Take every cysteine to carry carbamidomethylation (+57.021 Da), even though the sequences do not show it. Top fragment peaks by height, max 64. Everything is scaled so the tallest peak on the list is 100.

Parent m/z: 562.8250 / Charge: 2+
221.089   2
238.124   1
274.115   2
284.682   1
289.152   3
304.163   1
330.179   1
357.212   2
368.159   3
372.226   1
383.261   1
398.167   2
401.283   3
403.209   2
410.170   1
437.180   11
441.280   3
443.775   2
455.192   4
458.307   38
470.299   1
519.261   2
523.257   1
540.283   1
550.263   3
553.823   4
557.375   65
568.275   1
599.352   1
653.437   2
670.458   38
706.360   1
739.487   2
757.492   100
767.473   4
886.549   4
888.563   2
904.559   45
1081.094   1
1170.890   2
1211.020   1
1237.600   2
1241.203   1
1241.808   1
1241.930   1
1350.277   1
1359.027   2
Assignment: GYFSLVGLLR (99%)
Modified residues: none; Theoretical neutral mass: 1123.6390 Da; Error: -3.1 ppm; Matched intensity: 90%; Cleavages seen: 6 of 9; Source protein: Eukaryotic translation initiation factor 3 subunit L (Eif3l, Q8QZY1); Location: 270-279; Precursor neutral mass: 1123.635 Da; Specificity: one end was not made by the enzyme; Stretches of unproven order: G1-Y2, L8-R10
Peak identities: 221.089 b2 | 357.212 int SLVG | 368.159 b3 | 383.261 int LVGL | 398.167 int YFS | 401.283 y3 | 437.180 b4-H2O | 441.280 y4-NH3 | 443.775 y8-H2O++ | 455.192 b4 | 458.307 y4 | 540.283 a5 | 550.263 b5-H2O | 553.823 precursor-H2O++ | 557.375 y5 | 568.275 b5 | 653.437 y6-NH3 | 670.458 y6 | 706.360 b7-H2O | 739.487 y7-H2O | 757.492 y7 | 886.549 y8-H2O | 904.559 y8

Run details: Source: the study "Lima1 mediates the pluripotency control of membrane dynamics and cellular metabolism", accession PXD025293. The sample was sourced from Mus musculus. Experimental condition: treatment: proximity-dependent biotinylation of Lima1 interactors; extract: anti-biotin antibody enrichment of biotinylated peptides. Proteolytic enzyme: trypsin. Acquisition instrument: timsTOF Pro. Multiply charged fragments may be listed at their singly charged m/z, since the data were charge-deconvoluted.